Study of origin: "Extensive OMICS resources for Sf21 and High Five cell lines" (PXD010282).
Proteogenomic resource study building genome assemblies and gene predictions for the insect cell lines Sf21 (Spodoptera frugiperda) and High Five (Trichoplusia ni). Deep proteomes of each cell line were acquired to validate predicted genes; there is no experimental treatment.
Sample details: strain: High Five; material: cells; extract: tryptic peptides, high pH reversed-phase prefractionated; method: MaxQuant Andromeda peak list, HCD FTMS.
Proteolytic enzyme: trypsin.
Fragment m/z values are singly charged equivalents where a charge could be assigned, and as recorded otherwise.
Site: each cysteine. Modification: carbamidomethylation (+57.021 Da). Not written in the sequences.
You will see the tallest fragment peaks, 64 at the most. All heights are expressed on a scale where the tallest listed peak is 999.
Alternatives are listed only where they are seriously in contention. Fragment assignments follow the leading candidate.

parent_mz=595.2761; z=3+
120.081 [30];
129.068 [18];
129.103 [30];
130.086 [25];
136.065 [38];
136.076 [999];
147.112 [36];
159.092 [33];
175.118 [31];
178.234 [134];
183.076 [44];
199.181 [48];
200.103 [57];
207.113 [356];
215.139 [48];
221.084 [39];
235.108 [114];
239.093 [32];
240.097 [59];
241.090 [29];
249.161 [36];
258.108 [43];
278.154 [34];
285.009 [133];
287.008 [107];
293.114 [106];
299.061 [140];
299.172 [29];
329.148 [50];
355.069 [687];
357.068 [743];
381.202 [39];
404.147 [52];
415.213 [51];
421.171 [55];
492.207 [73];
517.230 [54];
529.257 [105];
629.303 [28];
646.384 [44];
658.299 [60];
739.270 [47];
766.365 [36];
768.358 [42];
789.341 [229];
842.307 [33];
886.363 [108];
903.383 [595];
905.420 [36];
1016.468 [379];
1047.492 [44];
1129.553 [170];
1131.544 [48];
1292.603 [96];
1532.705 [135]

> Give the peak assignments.
imm Y 136.076 | y7 903.383 | y8 1016.468 | a2 207.113 | y6 789.341 | y9 1129.553 | b2 235.108 | y7-NH3 886.363 | int(EY) 293.114 | y4 529.257 | b4 492.207 | y5 658.299 | int(QE-H2O) 240.097 | int(AQ) 200.103 | int(QEY) 421.171 | y3 415.213 | int(AQE) 329.148 | int(QE) 258.108 | b6 768.358 | y1 147.112 | y2 278.154 | y1-H2O 129.103 | y1-NH3 130.086

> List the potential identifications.
- YAQEYLLNMENHMK | secure, 99%